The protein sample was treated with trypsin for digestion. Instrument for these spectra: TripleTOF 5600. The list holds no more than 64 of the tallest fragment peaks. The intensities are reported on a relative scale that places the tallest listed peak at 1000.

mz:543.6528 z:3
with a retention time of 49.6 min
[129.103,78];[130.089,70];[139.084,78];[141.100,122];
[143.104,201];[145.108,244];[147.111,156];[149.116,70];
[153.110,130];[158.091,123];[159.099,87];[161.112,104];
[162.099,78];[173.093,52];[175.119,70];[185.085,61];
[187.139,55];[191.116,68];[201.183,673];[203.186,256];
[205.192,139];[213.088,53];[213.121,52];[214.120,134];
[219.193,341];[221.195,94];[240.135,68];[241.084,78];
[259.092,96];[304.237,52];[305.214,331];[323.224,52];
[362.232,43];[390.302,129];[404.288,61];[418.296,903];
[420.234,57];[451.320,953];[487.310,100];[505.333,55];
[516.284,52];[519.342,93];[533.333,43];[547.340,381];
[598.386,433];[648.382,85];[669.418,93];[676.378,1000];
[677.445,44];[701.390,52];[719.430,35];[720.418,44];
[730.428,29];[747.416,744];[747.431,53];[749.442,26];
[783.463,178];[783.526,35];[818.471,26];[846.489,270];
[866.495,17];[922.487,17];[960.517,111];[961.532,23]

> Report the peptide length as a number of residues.
9 residues long.

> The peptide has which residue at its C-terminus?
Lysine, written K.

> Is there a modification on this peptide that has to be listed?
Yes, the peptide is modified: an iTRAQ 8-plex tag on the N-terminus and an iTRAQ 8-plex tag on K9.

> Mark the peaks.
m/z 451.32: y1
m/z 598.39: y2
m/z 669.42: y3
m/z 783.46: y4
m/z 418.30: b1
m/z 547.34: b2
m/z 676.38: b3
m/z 747.42: b4
m/z 846.49: b5
m/z 960.52: b6
m/z 390.30: a1
m/z 519.34: a2
m/z 648.38: a3
m/z 214.12: internal VN
m/z 259.09: internal EE
m/z 305.21: tag ion

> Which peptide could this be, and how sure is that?
(+304.21)-IEEAVNAFK(+304.21)
Conf.: 99%

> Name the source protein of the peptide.
Aspartyl/asparaginyl beta-hydroxylase (ASPH, Q12797), residues 357 to 365.

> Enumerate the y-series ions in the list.
y1, y2, y3 and y4.